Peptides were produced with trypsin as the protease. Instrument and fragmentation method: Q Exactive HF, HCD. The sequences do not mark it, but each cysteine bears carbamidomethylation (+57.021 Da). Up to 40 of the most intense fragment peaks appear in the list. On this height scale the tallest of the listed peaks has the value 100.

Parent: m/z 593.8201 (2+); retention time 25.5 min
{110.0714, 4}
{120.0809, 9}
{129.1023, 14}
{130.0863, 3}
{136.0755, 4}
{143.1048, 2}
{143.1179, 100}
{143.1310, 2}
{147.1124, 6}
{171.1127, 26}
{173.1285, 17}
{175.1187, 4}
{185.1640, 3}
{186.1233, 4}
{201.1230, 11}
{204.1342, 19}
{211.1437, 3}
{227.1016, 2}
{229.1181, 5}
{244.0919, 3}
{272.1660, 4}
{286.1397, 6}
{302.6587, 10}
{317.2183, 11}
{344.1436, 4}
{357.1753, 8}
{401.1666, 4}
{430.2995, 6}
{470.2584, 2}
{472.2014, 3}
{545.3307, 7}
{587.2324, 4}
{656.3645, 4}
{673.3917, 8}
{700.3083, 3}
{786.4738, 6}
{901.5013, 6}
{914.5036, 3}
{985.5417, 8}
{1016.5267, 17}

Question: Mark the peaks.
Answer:
m/z 147.1124: y1 +K
m/z 204.1342: y2 +G
m/z 317.2183: y3 +L
m/z 430.2995: y4 +L
m/z 545.3307: y5 +D
m/z 673.3917: y6 +Q
m/z 786.4738: y7 +L
m/z 901.5013: y8 +D
m/z 1016.5267: y9 +D
m/z 171.1127: b2 +GI
m/z 286.1397: b3 +D
m/z 401.1666: b4 +D
m/z 129.1023: y1-H2O
m/z 130.0863: y1-NH3
m/z 186.1233: y2-H2O
m/z 656.3645: y6-NH3
m/z 143.1179: a2
m/z 201.1230: internal-ID-CO
m/z 229.1181: internal-ID
m/z 244.0919: internal-QD
m/z 344.1436: internal-IDD
m/z 357.1753: internal-DLQ
m/z 470.2584: internal-LQDL
m/z 472.2014: internal-DDLQ

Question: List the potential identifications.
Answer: GIDDLQDLLGK (0.99)

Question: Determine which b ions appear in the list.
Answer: b2, b3 and b4.

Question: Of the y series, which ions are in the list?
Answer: y1, y2, y3, y4, y5, y6, y7, y8 and y9.

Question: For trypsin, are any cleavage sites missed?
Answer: No missed sites.